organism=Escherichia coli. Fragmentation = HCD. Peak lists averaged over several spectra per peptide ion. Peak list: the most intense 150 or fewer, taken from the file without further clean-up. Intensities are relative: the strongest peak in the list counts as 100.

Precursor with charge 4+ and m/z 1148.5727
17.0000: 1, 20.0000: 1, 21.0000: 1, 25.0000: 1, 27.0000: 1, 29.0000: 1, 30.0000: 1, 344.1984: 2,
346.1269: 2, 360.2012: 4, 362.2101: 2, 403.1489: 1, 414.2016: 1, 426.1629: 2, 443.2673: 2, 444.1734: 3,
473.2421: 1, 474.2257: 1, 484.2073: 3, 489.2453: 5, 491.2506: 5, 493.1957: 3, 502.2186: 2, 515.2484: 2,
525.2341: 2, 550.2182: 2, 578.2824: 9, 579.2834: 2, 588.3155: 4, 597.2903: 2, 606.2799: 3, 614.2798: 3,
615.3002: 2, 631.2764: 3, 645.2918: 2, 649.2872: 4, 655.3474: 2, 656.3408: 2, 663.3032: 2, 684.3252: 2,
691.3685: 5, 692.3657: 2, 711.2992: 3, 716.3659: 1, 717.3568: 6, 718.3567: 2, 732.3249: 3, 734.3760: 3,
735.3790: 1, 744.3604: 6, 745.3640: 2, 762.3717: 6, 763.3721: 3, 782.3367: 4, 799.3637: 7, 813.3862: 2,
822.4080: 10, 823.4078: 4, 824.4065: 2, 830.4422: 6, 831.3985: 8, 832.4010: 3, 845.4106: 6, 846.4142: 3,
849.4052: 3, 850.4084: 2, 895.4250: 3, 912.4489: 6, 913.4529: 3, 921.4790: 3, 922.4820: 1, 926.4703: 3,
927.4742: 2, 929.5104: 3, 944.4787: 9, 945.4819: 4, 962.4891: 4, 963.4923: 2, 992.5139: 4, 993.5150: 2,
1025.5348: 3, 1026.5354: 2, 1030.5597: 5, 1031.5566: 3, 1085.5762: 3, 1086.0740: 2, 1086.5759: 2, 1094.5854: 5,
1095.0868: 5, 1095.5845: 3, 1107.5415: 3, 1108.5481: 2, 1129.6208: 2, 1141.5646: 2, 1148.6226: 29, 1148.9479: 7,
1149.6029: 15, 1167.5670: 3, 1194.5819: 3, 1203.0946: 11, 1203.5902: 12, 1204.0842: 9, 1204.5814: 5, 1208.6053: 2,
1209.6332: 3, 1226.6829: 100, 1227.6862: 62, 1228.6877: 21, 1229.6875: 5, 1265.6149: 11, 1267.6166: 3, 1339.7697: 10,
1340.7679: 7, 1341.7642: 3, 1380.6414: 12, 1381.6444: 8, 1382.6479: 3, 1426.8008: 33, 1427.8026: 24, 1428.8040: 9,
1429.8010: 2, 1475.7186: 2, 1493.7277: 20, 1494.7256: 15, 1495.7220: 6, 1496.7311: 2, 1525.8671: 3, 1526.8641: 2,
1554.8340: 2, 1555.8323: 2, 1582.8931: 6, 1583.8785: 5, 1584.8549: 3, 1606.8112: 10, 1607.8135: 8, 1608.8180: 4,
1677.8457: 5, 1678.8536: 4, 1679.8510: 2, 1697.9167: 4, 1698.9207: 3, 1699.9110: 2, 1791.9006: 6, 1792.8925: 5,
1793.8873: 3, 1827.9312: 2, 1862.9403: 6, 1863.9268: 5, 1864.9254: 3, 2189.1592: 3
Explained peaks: 491.2506 -> y(5); 578.2824 -> y(6); 691.3685 -> y(7); 822.4080 -> y(8); 921.4790 -> y(9); 992.5139 -> y(10); 1107.5415 -> y(11); 1208.6053 -> y(12); 1265.6149 -> y(13); 1380.6414 -> y(14); 1493.7277 -> y(15); 1606.8112 -> y(16); 1677.8457 -> y(17); 1791.9006 -> y(18); 1862.9403 -> y(19); 1167.5670 -> y(24)²⁺; 1203.0946 -> y(25)²⁺; 473.2421 -> y(5)-H2O; 474.2257 -> y(5)-NH3; 1475.7186 -> y(15)-H2O; 1194.5819 -> y(25)-NH3²⁺; 744.3604 -> b(7)-NH3; 1085.5762 -> b(19)-NH3²⁺; 344.1984 -> VML internal; 579.2834 -> y(6) 13C; 692.3657 -> y(7) 13C; 745.3640 -> b(7)-NH3 13C; 823.4078 -> y(8) 13C; 824.4065 -> y(8) 13C2; 922.4820 -> y(9) 13C; 993.5150 -> y(10) 13C; 1086.0740 -> b(19)-NH3²⁺ 13C; 1086.5759 -> b(19)-NH3²⁺ 13C2; 1108.5481 -> y(11) 13C; 1203.5902 -> y(25)²⁺ 13C; 1204.0842 -> y(25)²⁺ 13C2; 1204.5814 -> y(25)²⁺ 13C3; 1381.6444 -> y(14) 13C; 1382.6479 -> y(14) 13C2; 1494.7256 -> y(15) 13C; 1495.7220 -> y(15) 13C2; 1496.7311 -> y(15) 13C3; 1607.8135 -> y(16) 13C; 1608.8180 -> y(16) 13C2; 1678.8536 -> y(17) 13C; 1679.8510 -> y(17) 13C2; 1792.8925 -> y(18) 13C; 1793.8873 -> y(18) 13C2; 1863.9268 -> y(19) 13C; 1864.9254 -> y(19) 13C2
Leading candidate: VITATQM(+15.99)LDSM(+15.99)IKN(+0.98)PRPTRAEAGDVANAILDGTDAVMLSGESAK [80%] / VITATQM(+15.99)LDSM(+15.99)IKNPRPTRAEAGDVAN(+0.98)AILDGTDAVMLSGESAK [5%] / none of these [15%]
The doubt is over which residue is modified.
Source protein: Pyruvate kinase I (pykF, P0AD61)
Position in protein: 274-317
Organism: Escherichia coli